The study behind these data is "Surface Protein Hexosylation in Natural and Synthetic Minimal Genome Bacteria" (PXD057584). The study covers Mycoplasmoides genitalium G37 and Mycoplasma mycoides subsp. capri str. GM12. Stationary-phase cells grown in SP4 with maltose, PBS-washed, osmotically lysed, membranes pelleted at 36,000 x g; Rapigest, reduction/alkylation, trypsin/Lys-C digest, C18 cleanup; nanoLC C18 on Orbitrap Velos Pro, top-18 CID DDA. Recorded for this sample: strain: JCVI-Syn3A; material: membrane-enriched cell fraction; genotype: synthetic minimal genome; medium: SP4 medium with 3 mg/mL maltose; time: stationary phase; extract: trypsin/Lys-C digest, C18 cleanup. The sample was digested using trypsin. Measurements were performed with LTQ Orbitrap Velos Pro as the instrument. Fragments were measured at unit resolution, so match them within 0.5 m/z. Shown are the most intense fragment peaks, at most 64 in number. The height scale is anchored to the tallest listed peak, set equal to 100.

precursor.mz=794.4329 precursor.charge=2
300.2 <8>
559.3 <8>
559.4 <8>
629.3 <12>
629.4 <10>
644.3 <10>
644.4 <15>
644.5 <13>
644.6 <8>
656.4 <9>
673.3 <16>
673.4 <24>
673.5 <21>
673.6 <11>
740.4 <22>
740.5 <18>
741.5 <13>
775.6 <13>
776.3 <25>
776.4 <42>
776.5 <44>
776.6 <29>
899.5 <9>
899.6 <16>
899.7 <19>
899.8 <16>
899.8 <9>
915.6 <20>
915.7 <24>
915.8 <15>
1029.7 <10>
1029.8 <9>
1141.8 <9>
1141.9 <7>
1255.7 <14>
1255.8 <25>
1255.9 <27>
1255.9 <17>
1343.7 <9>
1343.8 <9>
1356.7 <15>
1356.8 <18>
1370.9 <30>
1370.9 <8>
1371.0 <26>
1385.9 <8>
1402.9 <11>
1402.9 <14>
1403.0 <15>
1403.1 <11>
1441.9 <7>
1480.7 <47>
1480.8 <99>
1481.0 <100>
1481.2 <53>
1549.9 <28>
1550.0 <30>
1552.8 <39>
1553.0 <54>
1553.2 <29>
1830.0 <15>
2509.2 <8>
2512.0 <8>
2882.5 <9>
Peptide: [Carbamidomethyl]-KFNNQIINNNLAK
Assignment confidence: 30%
Alternative assignments: K[Carbamidomethyl]FNNQIINNNLAK [10%]; something unlisted [60%]
The fragments leave the site open.
Fragment assignments under the best match: 559.3 y5, 673.4 y6, 899.7 y8, 1141.8 y10, 1255.9 y11, 1403.0 y12, 915.7 b7, 1029.7 b8, 629.4 b10²⁺, 1370.9 b11, 1441.9 b12, 656.4 y6-NH3, 1385.9 y12-NH3